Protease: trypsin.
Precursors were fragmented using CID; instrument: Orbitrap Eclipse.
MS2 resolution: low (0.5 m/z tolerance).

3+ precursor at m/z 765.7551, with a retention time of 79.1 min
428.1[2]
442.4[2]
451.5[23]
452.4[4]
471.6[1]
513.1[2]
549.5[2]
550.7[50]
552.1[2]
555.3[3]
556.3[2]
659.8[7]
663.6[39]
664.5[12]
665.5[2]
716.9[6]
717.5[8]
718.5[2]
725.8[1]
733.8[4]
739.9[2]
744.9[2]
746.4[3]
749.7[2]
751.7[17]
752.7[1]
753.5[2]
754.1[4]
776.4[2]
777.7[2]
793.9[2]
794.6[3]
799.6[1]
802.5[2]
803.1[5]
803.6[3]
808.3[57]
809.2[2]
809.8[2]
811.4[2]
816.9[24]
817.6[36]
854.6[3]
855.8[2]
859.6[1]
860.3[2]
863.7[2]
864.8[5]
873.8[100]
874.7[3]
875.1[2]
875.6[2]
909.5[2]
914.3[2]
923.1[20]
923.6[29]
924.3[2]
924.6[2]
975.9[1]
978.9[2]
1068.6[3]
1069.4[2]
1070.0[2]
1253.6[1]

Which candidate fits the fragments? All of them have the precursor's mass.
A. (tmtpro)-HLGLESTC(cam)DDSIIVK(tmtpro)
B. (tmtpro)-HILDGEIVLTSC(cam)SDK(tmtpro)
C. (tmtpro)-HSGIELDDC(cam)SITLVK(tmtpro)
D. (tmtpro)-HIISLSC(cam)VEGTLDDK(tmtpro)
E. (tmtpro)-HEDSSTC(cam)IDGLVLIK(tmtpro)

A, namely (tmtpro)-HLGLESTC(cam)DDSIIVK(tmtpro). Compare the matched b and y ions: 18 for A, 5 for B, 9 for C, 7 for D and 7 for E.

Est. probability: 0.99
Interpreted peaks: 873.8 b13^2, 808.3 b12-H2O^2, 550.7 y2, 663.6 y3, 816.9 b12^2, 451.5 y1, 923.1 b14^2, 751.7 b11-H2O^2, 664.5 y3 isotope, 659.8 b9^2, 716.9 b10^2, 452.4 y1 isotope, 555.3 b2, 854.6 b5, 863.7 y5, 914.3 b14-H2O^2, 428.1 b5^2, 855.8 b5 isotope, 556.3 b2 isotope